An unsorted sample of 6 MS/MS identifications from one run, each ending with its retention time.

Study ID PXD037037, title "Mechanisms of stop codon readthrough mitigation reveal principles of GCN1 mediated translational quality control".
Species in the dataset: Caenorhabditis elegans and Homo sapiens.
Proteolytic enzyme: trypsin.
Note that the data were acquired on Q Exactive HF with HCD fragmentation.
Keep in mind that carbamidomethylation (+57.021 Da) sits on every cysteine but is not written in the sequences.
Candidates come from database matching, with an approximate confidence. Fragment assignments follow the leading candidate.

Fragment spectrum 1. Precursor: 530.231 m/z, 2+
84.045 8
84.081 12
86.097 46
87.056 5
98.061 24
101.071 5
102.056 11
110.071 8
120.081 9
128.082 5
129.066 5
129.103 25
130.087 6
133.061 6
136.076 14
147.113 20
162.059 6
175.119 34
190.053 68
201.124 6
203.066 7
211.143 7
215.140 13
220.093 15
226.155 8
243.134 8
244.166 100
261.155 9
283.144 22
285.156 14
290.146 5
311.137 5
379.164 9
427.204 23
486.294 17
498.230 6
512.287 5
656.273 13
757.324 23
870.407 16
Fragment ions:
175.12,y1
290.15,y2
427.20,y3
656.27,y5
757.32,y6
379.16,y6^2+
870.41,y7
190.05,b1
162.06,a1
498.23,precursor-64^2+
86.10,immonium L/I
87.06,immonium N
110.07,immonium H
Rank 1: [+42.0106]-M[+15.9949]ITNDHDR [99%]
Elution time: 20.8 minutes

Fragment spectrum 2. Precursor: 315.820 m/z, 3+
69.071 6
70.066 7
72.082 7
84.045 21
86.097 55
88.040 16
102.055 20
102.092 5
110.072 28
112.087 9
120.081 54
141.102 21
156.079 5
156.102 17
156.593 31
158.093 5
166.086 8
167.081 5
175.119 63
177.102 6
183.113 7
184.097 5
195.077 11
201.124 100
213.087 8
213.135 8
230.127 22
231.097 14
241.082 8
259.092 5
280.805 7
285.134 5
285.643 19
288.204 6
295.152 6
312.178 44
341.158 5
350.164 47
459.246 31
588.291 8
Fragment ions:
175.12,y1
312.18,y2
156.59,y2^2+
459.25,y3
230.13,y3^2+
588.29,y4
158.09,y1-17
295.15,y2-17
285.64,y4-18^2+
350.16,y5-18^2+
88.04,a1
201.12,a2
231.10,internal EE-28
241.08,internal EE-18
259.09,internal EE
285.13,internal FH
84.05,immonium E-18
86.10,immonium L/I
102.06,immonium E
110.07,immonium H
112.09,immonium R-17
120.08,immonium F
Rank 1: DIEEFHR [98%]
Elution time: 39.6 minutes

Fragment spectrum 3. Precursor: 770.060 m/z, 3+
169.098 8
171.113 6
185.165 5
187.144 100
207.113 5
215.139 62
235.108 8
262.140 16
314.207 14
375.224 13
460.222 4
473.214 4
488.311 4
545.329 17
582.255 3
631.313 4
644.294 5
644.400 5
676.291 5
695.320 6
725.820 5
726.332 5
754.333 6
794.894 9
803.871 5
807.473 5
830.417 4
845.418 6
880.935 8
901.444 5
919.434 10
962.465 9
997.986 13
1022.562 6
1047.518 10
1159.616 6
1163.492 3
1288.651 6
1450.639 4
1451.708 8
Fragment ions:
262.14,y2
375.22,y3
488.31,y4
545.33,y5
644.40,y6
1022.56,y9
1159.62,y10
1288.65,y11
1451.71,y12
794.89,y13^2+
845.42,y14^2+
880.94,y15^2+
962.47,y16^2+
997.99,y17^2+
1047.52,y18^2+
215.14,b2
314.21,b3
187.14,a2
171.11,internal VA
207.11,internal AY-28
235.11,internal AY
473.21,internal YATH
Rank 1: TLVAYATHYEHSQYVGLLDK [99%]
Elution time: 115.3 minutes

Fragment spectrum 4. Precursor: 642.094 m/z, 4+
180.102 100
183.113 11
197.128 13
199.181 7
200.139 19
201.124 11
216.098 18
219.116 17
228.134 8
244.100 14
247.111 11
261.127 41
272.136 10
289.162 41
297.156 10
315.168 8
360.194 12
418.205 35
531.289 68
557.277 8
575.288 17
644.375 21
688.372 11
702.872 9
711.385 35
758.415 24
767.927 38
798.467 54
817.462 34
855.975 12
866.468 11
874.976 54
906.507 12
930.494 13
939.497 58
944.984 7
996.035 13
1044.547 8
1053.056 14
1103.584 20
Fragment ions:
289.16,y2
418.21,y3
531.29,y4
644.38,y5
758.42,y6
711.39,y12^2+
767.93,y13^2+
817.46,y14^2+
874.98,y15^2+
939.50,y16^2+
996.04,y17^2+
1053.06,y18^2+
1103.58,y19^2+
261.13,b2
360.19,b3
575.29,b5
688.37,b6
272.14,y2-17
702.87,y12-17^2+
866.47,y15-17^2+
930.49,y16-18^2+
1044.55,y18-17^2+
197.13,b2-64
557.28,b5-18
183.11,internal VT-18
200.14,internal NI-28
201.12,internal VT
216.10,internal TN
219.12,internal M[+15.9949]V-28
228.13,internal NI
247.11,internal M[+15.9949]V
297.16,internal VTN-18
315.17,internal VTN
Rank 1: IM[+15.9949]VTNIEDVIHRGEALNILENR [99%]
Elution time: 141.1 minutes

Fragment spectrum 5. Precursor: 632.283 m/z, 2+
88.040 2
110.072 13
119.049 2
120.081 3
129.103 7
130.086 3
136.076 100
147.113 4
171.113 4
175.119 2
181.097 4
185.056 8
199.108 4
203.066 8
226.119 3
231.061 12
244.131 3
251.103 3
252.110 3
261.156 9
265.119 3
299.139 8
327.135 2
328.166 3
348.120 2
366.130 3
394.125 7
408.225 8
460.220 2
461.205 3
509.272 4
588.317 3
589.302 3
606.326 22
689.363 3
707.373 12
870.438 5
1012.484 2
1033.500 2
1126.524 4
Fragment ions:
147.11,y1
261.16,y2
408.23,y3
509.27,y4
606.33,y5
707.37,y6
870.44,y7
1033.50,y8
231.06,b2
394.13,b3
129.10,y1-18
130.09,y1-17
244.13,y2-17
588.32,y5-18
589.30,y5-17
689.36,y6-18
88.04,a1
203.07,a2
366.13,a3
171.11,internal TP-28
181.10,internal TP-18
199.11,internal TP
265.12,internal YT
299.14,internal YY-28
327.14,internal YY
460.22,internal PTFN
120.08,immonium F
136.08,immonium Y
Rank 1: DDYYTPTFNK [99%]
Elution time: 79.8 minutes

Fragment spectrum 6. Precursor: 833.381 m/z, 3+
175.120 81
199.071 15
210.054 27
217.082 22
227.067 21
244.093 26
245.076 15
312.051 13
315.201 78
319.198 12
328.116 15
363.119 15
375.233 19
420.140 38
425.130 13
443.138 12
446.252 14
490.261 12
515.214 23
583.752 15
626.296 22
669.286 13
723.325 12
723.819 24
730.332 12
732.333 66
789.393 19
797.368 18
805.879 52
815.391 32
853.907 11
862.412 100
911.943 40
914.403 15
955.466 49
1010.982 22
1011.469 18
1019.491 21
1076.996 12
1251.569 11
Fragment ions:
175.12,y1
446.25,y3
914.40,y7
515.21,y8^2+
583.75,y9^2+
732.33,y12^2+
805.88,y13^2+
862.41,y14^2+
911.94,y15^2+
955.47,y16^2+
1019.49,y17^2+
1077.00,y18^2+
245.08,b2
723.33,y12-18^2+
723.82,y12-17^2+
797.37,y13-17^2+
853.91,y14-17^2+
1010.98,y17-17^2+
227.07,b2-18
328.12,b3-18
443.14,b4-18
217.08,a2
244.09,internal DQ
Rank 1: EDTDQSVLFPTVHDEHSDRDR [99%]
Elution time: 70.7 minutes